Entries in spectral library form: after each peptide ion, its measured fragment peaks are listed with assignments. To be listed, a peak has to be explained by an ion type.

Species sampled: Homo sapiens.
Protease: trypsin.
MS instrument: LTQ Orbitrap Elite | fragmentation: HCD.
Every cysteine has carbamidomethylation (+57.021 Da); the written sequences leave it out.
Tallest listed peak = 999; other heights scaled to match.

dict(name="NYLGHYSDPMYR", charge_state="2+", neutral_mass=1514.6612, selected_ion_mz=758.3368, peakList=[
    (136.076,160,"immonium Y"),
    (167.093,40,"internal GH-CO"),
    (175.119,82,"y1+"),
    (195.088,88,"internal GH"),
    (249.160,56,"internal YL-CO"),
    (250.118,316,"a2+"),
    (277.153,24,"internal YL"),
    (278.114,155,"b2+"),
    (301.128,25,"internal HY"),
    (308.171,48,"internal LGH"),
    (321.154,25,"y2-NH3+"),
    (358.150,30,"internal GHY"),
    (373.187,24,"b3-H2O+"),
    (391.197,71,"b3+"),
    (471.232,25,"internal YLGH"),
    (503.191,46,"internal HYSD"),
    (534.731,128,"y8++"),
    (549.247,64,"y4-NH3+"),
    (557.285,59,"a5+"),
    (563.243,70,"y9++"),
    (566.274,999,"y4+"),
    (585.275,50,"b5+"),
    (610.784,30,"y10-H2O++"),
    (619.784,53,"y10++"),
    (701.317,31,"y11++"),
    (720.341,28,"a6+"),
    (748.341,30,"b6+"),
    (749.826,30,"p-NH3++"),
    (768.331,142,"y6+"),
    (931.394,288,"y7+"),
    (933.380,25,"b8-NH3+"),
    (950.404,94,"b8+"),
    (1068.457,96,"y8+"),
    (1125.476,294,"y9+"),
    (1238.565,111,"y10+")
])
How sure: high

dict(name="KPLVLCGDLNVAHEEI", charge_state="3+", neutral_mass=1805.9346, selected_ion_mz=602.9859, peakList=[
    (132.102,513,"y1+"),
    (133.043,462,"immonium C(cam)"),
    (310.212,244,"internal PLV"),
    (333.083,331,"internal CGD"),
    (339.234,218,"b3+"),
    (438.306,739,"b4+"),
    (527.243,456,"y4+"),
    (551.388,731,"b5+"),
    (598.283,576,"y5+"),
    (697.345,318,"y6+"),
    (811.401,331,"y7+"),
    (883.481,999,"b8+"),
    (996.569,256,"b9+")
])
How sure: high

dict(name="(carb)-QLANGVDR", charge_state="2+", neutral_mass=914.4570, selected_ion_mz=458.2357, peakList=[
    (144.076,405,"a1+"),
    (157.133,16,"internal LA-CO"),
    (158.092,48,"y1-NH3+"),
    (172.071,999,"b1+"),
    (175.119,441,"y1+"),
    (185.128,16,"internal LA"),
    (186.087,24,"internal AN"),
    (243.108,31,"internal ANG"),
    (268.129,213,"b2-NH3+"),
    (271.140,30,"internal NGV"),
    (273.119,97,"y2-NH3+"),
    (285.156,223,"b2+"),
    (290.146,110,"y2+"),
    (339.166,55,"b3-NH3+"),
    (356.194,29,"b3+"),
    (372.187,14,"y3-NH3+"),
    (389.215,51,"y3+"),
    (429.210,32,"y4-NH3+"),
    (446.235,333,"y4+"),
    (510.232,18,"b5-NH3+"),
    (542.268,18,"y5-H2O+"),
    (543.252,322,"y5-NH3+"),
    (560.278,854,"y5+"),
    (613.304,17,"y6-H2O+"),
    (614.288,154,"y6-NH3+"),
    (631.315,974,"y6+"),
    (727.371,47,"y7-NH3+"),
    (744.399,840,"y7+")
])
How sure: fairly high